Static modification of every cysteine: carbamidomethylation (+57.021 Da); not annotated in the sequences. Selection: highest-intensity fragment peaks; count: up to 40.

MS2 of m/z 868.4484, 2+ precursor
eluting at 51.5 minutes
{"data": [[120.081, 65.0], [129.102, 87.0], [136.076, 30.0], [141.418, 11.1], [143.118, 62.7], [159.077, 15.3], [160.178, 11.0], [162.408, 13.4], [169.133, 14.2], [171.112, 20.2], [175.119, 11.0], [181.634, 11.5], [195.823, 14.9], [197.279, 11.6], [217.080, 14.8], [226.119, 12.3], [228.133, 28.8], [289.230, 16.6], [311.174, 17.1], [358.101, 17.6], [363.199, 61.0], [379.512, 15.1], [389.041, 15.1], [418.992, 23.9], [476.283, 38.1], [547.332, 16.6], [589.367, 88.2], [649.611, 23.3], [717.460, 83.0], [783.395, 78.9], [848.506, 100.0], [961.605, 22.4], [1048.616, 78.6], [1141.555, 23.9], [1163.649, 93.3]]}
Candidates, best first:
#1 GLGTDEDSIMKLLTSR (prob. 0.99)
Elemental formula: C72H126N20O27S
Calculated monoisotopic mass: 1734.8822 Da
Share of listed intensity explained: 63%
Bonds covered: 10 of 15
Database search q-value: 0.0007
Precursor neutral mass: 1734.882 Da
Residues the ladder does not order: G1-L2, T4-E6, S8-I9, T14-S15
Peak assignments: {"848.506": "y7", "1163.649": "y10", "589.367": "y5", "717.460": "y6", "783.395": "y14 2+", "1048.616": "y9", "143.118": "a2", "363.199": "y3", "476.283": "y4", "228.133": "b3", "171.112": "b2", "311.174": "b4-H2O", "159.077": "internal GT", "217.080": "internal TD", "175.119": "y1"}

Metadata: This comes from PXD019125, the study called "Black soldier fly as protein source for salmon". Material from Salmo salar was analysed. Skin mucus soluble protein (20 µg in PBS, pH 8 with ammonium bicarbonate) digested with trypsin overnight; nanoLC (Ultimate 3000) coupled to Q Exactive LC-MS/MS; MaxQuant label-free (MaxLFQ) quantification against salmon proteome. Sample details: material: skin mucus; time: 7 weeks of feeding. The proteins were cleaved with trypsin. Fragmentation was carried out by HCD, with Q Exactive as the instrument.